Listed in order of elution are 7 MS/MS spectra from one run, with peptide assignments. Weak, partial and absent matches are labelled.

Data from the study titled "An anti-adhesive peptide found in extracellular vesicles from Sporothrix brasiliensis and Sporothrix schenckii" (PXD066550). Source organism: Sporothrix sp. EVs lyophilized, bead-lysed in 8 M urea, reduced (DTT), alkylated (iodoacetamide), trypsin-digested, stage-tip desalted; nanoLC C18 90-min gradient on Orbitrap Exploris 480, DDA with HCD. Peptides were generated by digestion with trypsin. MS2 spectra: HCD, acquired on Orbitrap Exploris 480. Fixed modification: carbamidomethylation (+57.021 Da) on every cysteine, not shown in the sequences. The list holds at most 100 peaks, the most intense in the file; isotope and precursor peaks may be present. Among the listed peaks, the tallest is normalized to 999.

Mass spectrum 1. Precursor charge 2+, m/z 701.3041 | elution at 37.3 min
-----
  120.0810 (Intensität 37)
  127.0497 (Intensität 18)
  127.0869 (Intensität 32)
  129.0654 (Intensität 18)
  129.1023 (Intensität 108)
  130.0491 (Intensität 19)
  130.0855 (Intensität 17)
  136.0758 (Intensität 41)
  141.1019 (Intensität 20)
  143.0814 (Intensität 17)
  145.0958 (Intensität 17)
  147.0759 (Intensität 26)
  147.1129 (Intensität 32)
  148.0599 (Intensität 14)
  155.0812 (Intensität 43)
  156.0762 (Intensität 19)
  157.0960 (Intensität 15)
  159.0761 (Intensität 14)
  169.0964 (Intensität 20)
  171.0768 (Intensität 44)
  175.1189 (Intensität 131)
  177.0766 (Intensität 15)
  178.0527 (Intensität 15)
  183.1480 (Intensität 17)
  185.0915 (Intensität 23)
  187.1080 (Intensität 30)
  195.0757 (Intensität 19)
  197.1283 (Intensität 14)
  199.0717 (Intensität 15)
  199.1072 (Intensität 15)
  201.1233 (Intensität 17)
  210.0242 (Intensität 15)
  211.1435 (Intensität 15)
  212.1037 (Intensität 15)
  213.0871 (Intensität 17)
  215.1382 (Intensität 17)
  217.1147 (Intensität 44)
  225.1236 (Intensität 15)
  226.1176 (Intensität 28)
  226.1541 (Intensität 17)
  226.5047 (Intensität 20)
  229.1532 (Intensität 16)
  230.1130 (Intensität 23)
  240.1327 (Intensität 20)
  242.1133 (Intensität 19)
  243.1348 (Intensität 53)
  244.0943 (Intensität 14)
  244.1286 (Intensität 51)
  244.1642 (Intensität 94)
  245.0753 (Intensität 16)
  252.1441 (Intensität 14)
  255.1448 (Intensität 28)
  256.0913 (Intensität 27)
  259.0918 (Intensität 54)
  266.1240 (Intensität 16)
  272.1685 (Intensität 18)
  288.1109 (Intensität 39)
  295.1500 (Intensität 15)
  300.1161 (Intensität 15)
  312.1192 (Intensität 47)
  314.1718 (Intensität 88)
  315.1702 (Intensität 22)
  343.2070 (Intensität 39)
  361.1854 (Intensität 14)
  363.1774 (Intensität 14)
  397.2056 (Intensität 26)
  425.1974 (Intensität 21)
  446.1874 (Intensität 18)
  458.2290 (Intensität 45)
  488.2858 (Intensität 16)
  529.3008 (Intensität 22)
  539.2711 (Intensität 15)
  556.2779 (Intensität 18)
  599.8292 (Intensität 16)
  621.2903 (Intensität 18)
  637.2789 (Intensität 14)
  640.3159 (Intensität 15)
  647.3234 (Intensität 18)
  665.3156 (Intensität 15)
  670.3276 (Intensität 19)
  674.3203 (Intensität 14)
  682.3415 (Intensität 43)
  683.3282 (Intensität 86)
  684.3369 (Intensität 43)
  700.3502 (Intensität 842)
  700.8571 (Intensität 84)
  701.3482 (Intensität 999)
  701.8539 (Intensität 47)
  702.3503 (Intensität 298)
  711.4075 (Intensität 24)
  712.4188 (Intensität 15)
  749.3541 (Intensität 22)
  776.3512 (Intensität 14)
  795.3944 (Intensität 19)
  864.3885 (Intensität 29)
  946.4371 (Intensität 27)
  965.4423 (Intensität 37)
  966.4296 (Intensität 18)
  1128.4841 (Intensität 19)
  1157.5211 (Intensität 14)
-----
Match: GSEYTDQMTVDR - 0.90
Chemical formula: C56H88N16O24S
Calculated mass: 1400.5878 Da
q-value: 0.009
Stretches of unproven order: G1-E3, M8-D11
Peak identities: 127.0497 is b2-H2O | 136.0758 is imm(Y) | 175.1189 is y1 | 256.0913 is b3-H2O | 621.2903 is y5 | 749.3541 is y6 | 864.3885 is y7 | 965.4423 is y8 | 1128.4841 is y9

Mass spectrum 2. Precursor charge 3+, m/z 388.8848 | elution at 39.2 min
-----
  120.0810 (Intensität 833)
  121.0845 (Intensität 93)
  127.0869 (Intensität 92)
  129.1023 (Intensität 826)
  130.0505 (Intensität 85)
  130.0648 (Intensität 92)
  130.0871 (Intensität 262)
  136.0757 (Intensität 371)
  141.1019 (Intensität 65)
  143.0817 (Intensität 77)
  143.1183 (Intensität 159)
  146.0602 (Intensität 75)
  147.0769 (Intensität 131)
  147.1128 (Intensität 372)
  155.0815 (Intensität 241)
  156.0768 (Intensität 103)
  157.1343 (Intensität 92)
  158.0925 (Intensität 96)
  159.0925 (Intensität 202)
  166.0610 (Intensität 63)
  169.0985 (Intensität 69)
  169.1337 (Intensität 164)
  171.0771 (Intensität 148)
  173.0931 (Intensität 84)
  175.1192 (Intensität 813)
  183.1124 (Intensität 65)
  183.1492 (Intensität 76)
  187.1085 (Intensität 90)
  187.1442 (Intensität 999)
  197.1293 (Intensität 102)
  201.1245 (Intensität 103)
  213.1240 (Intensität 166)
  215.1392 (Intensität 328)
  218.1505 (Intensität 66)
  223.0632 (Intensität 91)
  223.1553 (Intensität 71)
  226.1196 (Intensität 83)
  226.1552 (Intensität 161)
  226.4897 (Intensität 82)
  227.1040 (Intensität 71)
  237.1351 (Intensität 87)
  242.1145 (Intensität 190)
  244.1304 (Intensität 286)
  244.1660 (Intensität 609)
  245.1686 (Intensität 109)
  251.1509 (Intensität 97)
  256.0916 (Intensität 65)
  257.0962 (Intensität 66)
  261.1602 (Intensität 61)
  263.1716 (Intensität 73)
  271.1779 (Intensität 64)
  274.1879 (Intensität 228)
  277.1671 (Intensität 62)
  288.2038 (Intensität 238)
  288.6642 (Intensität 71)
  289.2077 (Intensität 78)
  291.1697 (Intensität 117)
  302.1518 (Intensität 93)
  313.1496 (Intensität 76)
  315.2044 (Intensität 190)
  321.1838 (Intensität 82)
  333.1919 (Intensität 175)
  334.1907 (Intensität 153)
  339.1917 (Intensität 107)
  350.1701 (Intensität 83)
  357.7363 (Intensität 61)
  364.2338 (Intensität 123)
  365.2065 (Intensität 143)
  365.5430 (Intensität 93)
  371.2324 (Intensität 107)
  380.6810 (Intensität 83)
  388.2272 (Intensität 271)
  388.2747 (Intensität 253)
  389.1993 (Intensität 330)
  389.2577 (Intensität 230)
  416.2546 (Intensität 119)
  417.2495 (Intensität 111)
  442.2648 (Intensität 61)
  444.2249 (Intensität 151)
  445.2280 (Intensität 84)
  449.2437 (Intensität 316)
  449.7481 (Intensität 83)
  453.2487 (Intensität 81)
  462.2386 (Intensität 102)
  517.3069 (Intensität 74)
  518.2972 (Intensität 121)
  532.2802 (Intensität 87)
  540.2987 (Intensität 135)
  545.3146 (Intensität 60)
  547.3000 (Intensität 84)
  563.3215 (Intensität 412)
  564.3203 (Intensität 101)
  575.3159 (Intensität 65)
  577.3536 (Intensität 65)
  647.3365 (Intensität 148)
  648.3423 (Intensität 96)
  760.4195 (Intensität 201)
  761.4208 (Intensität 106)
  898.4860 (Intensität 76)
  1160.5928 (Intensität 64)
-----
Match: not identified

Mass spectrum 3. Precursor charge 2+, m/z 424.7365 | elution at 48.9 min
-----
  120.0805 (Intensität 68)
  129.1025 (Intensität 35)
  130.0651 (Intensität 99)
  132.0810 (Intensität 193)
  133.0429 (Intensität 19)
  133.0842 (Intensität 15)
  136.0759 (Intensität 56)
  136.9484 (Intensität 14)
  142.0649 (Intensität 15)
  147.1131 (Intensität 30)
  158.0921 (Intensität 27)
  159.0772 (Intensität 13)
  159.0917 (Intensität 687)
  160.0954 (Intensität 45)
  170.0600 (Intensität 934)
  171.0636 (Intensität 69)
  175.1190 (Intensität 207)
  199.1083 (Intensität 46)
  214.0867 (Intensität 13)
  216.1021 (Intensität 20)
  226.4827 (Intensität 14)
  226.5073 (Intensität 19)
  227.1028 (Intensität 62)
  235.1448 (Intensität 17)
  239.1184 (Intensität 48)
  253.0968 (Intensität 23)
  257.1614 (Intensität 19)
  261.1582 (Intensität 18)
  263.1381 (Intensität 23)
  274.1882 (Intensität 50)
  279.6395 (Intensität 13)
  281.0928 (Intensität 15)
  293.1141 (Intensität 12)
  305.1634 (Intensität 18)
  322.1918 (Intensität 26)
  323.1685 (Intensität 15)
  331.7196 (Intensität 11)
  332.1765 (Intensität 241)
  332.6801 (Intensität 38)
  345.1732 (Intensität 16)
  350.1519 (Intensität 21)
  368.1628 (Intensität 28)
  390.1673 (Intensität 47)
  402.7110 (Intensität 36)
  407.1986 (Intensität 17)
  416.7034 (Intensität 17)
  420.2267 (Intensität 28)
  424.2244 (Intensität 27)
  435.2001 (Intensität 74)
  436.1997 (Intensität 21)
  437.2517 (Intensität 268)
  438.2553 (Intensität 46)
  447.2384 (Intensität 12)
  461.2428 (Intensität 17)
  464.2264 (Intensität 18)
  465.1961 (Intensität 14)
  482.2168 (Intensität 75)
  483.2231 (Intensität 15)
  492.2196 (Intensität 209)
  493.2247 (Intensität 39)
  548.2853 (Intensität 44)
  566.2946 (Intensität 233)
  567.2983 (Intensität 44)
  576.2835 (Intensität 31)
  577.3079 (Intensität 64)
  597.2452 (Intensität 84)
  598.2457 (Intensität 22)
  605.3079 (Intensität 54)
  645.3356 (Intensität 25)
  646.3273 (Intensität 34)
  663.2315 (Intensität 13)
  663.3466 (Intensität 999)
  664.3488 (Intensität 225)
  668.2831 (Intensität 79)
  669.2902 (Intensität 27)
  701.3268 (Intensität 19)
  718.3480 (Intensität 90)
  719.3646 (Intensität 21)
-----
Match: no peptide assigned
Some peaks fit a peptide that may have been co-isolated: RYDGIADCFR, charge 3, m/z 424.87; its peaks: 175.1190 is y1 | 435.2001 is b3 | 482.2168 is y3 | 492.2196 is b4 | 597.2452 is y4 | 605.3079 is b5 | 668.2831 is y5

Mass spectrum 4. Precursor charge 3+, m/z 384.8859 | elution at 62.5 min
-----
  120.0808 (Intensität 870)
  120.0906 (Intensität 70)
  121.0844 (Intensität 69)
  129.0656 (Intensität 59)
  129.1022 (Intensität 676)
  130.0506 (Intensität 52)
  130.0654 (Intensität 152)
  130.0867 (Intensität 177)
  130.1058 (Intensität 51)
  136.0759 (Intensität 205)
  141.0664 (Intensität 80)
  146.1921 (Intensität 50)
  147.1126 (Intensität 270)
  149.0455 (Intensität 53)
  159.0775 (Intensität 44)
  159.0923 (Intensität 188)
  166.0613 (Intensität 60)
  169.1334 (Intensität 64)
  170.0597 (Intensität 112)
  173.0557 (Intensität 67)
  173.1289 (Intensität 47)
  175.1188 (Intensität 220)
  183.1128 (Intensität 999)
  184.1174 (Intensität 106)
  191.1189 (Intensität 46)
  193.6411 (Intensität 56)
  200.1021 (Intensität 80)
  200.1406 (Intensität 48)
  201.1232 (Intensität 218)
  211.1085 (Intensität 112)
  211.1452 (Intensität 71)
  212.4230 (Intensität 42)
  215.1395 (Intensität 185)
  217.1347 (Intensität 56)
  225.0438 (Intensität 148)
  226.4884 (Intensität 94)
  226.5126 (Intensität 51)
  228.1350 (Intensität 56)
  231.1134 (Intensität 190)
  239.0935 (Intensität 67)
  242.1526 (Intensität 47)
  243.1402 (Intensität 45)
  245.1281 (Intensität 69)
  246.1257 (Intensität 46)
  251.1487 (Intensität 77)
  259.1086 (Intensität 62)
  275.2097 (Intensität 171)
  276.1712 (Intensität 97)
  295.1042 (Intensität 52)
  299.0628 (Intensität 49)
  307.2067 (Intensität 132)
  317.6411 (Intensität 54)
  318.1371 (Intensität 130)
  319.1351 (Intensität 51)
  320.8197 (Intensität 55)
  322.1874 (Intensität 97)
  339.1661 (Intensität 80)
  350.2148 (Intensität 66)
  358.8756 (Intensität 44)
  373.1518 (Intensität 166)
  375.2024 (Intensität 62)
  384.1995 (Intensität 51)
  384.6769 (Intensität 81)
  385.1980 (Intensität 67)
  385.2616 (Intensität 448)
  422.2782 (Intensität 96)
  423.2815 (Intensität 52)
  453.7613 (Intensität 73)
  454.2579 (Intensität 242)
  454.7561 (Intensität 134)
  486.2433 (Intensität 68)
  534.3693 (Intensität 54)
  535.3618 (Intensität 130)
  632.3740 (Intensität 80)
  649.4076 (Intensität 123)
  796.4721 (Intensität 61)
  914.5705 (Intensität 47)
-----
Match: EVQFNLFKK - 0.99
Chemical formula: C55H85N13O14
Calculated mass: 1151.6339 Da
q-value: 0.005
Stretches of unproven order: E1-Q3
Peak identities: 120.0808 is imm(F) | 121.0844 is imm(F) 13C | 129.1022 is y1-H2O | 130.0867 is y1-NH3 | 147.1126 is y1 | 201.1232 is a2 | 211.1085 is b2-H2O | 275.2097 is y2 | 339.1661 is b3-H2O | 375.2024 is internal-VQF | 422.2782 is y3 | 423.2815 is y3 13C | 454.2579 is y7-NH3++ | 454.7561 is y7-NH3++ 13C | 486.2433 is b4-H2O | 535.3618 is y4 | 632.3740 is y5-NH3 | 649.4076 is y5 | 796.4721 is y6

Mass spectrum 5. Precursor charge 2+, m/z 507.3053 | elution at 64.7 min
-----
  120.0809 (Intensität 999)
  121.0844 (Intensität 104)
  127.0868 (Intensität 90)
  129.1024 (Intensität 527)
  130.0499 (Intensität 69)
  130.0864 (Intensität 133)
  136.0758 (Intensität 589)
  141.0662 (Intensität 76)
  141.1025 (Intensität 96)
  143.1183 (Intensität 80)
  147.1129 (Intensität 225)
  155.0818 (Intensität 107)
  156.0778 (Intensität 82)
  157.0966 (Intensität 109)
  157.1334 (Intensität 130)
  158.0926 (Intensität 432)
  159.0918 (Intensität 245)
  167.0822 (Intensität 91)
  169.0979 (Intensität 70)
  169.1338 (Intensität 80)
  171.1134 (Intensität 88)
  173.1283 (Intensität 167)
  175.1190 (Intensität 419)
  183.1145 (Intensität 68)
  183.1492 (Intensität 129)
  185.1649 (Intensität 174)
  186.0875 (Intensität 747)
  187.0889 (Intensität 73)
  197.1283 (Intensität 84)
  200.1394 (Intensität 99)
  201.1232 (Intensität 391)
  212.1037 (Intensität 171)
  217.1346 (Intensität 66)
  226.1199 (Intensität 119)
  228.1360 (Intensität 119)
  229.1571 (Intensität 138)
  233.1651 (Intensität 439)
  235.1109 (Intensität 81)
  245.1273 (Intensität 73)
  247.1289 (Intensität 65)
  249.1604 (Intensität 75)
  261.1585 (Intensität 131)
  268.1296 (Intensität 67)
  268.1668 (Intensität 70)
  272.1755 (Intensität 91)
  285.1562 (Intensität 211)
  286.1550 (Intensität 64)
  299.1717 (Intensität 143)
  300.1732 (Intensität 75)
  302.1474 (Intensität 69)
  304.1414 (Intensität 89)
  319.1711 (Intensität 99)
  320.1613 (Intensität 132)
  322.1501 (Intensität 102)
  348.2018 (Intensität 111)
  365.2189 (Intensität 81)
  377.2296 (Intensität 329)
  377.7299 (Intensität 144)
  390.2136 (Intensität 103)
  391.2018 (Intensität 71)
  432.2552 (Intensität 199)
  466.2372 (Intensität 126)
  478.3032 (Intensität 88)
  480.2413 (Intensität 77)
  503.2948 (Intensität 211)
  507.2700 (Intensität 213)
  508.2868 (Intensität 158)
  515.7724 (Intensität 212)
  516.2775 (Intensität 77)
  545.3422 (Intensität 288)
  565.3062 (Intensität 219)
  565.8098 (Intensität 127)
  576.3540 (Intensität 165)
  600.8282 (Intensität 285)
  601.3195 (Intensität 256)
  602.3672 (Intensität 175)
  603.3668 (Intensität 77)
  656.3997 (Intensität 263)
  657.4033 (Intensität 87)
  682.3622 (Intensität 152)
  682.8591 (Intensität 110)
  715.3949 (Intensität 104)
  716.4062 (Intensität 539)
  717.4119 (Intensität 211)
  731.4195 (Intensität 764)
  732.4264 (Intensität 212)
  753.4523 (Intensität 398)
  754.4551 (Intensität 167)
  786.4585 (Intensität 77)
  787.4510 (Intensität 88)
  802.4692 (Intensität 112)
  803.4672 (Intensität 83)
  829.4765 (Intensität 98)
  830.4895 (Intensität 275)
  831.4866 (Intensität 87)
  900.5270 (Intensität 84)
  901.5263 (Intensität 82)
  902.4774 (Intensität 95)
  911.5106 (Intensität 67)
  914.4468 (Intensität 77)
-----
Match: not identified

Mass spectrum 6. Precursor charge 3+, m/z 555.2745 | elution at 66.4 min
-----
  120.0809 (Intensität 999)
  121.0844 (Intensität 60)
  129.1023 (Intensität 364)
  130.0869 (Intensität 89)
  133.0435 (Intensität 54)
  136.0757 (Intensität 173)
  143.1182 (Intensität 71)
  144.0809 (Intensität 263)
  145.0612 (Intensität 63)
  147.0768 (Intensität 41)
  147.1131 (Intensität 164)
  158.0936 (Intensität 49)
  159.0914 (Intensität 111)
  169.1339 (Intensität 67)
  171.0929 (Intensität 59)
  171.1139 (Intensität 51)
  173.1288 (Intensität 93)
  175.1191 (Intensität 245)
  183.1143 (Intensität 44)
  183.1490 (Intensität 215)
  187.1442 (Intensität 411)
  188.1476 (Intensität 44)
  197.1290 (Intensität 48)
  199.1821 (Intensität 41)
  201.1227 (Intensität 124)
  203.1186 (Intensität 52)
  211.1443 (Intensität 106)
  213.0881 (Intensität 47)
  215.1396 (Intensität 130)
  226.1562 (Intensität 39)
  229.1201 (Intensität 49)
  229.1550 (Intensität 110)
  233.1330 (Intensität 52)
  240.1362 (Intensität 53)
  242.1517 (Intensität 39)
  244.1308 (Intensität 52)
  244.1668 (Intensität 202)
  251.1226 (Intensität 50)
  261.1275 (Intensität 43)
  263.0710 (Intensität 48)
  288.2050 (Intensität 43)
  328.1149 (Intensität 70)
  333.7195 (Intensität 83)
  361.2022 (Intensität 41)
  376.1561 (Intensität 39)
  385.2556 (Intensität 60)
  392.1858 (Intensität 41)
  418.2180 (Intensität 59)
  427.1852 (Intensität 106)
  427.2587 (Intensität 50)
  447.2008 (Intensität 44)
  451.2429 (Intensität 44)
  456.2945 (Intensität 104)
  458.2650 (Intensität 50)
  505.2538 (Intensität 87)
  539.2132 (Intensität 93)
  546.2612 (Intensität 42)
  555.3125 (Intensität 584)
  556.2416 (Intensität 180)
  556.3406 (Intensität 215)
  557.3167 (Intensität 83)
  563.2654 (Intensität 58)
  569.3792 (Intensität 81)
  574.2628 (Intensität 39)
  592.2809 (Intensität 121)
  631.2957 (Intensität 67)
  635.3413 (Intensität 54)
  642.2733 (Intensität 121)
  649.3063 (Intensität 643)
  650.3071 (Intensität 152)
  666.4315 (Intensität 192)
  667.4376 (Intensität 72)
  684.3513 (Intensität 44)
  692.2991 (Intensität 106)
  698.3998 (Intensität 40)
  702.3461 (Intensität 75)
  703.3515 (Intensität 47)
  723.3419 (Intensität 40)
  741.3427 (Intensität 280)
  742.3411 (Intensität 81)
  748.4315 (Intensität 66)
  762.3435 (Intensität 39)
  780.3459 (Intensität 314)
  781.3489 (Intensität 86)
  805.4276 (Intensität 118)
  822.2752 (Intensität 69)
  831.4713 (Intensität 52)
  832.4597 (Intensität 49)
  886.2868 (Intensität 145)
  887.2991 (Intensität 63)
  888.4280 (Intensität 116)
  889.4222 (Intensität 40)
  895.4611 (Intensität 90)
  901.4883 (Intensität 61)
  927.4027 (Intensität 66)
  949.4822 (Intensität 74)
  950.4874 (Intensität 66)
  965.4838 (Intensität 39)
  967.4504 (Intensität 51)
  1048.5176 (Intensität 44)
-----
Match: not identified

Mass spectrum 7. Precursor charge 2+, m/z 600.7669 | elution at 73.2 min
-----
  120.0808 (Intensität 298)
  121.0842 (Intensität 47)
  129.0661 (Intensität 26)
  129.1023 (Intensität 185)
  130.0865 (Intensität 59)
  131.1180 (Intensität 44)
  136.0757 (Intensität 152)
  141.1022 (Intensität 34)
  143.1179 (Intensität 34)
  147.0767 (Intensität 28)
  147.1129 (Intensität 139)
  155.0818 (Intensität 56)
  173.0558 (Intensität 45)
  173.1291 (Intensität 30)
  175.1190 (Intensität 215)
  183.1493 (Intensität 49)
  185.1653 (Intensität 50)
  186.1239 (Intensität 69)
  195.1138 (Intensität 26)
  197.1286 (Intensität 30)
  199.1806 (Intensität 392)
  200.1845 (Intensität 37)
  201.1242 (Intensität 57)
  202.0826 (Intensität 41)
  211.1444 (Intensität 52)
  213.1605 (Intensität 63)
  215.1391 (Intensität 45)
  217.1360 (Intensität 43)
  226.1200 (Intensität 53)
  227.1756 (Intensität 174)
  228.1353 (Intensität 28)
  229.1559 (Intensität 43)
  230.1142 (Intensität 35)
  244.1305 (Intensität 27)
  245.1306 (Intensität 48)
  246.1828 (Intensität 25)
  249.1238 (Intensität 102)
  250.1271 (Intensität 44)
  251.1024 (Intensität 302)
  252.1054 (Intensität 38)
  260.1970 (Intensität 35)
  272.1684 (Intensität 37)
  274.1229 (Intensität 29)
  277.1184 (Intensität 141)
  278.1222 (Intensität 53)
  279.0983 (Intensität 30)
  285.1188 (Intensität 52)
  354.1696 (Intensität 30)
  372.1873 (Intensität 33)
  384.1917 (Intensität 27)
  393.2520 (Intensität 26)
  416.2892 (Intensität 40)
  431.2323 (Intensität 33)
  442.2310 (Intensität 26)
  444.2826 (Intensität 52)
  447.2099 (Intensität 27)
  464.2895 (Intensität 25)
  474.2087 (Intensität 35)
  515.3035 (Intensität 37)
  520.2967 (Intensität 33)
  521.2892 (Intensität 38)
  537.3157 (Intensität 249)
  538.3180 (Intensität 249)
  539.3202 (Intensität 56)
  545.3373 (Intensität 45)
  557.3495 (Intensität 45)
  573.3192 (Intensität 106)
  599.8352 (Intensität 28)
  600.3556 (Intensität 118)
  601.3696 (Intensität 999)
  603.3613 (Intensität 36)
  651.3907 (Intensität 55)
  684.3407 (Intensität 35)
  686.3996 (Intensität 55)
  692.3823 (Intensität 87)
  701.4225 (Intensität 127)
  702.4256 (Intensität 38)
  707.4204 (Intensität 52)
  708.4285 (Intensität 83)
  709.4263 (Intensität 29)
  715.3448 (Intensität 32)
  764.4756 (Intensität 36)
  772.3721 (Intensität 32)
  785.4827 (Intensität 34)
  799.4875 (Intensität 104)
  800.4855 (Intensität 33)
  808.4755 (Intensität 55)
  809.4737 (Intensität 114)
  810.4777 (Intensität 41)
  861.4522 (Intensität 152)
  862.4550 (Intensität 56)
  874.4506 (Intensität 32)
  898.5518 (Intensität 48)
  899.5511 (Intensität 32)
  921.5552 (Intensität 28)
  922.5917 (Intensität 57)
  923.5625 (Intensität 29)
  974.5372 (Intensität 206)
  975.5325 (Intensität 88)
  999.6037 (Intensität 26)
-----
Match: DYDDPMAFVK - 0.85
Chemical formula: C54H77N11O18S
Calculated mass: 1199.5169 Da
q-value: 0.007
Stretches of unproven order: D1-Y2, P5-M6
Peak identities: 120.0808 is imm(F) | 121.0842 is imm(F) 13C | 129.1023 is y1-H2O | 130.0865 is y1-NH3 | 136.0757 is imm(Y) | 147.1129 is y1 | 229.1559 is y2-NH3 | 246.1828 is y2 | 251.1024 is a2 | 252.1054 is a2 13C | 279.0983 is b2 | 393.2520 is y3 | 464.2895 is y4 | 692.3823 is y6